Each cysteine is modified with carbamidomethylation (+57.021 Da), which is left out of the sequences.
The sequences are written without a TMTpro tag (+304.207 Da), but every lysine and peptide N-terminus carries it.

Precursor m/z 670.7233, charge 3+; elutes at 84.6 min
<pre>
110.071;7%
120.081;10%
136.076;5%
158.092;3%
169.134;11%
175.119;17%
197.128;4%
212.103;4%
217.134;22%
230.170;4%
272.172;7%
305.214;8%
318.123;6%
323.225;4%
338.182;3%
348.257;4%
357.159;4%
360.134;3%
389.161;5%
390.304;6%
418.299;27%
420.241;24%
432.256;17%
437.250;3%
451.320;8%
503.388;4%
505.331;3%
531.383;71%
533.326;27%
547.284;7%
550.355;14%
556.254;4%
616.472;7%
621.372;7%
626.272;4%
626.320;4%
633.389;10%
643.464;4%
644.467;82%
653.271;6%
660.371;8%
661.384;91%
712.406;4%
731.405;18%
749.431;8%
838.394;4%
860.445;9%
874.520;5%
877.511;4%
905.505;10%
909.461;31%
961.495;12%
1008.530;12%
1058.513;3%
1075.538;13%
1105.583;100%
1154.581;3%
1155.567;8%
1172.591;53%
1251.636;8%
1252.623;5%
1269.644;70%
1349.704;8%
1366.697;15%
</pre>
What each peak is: 158.092 y1-NH3, 175.119 y1, 212.103 int. PN, 305.214 whole tag, 390.304 a1, 418.299 b1, 432.256 y4, 503.388 a2, 531.383 b2, 547.284 y5, 616.472 a3, 626.320 y12-H2O++, 644.467 b3, 660.371 y6, 731.405 y7, 860.445 y8, 961.495 y9, 1058.513 y10-NH3, 1075.538 y10, 1154.581 y11-H2O, 1155.567 y11-NH3, 1172.591 y11, 1251.636 y12-H2O, 1252.623 y12-NH3, 1269.644 y12, 1366.697 y13
Candidates:
#1 LLIPPPNTEAIDVASR (99%)
Monoisotopic mass: 2009.1482 Da
Mass error: -0.1 ppm
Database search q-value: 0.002
From protein: Microtubule-actin cross-linking factor 1 (Macf1, D3ZHV2)
Neutral mass: 2009.148 Da
Specificity: one end was not made by the enzyme

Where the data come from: Organism(s): Rattus norvegicus. Recorded for this sample: material: hippocampus; time: aged (70 weeks old at start); tmt mix: ethanol gavage and water gavage rats; fraction: 9. Digestion was done with trypsin. Source instrument: Q Exactive HF.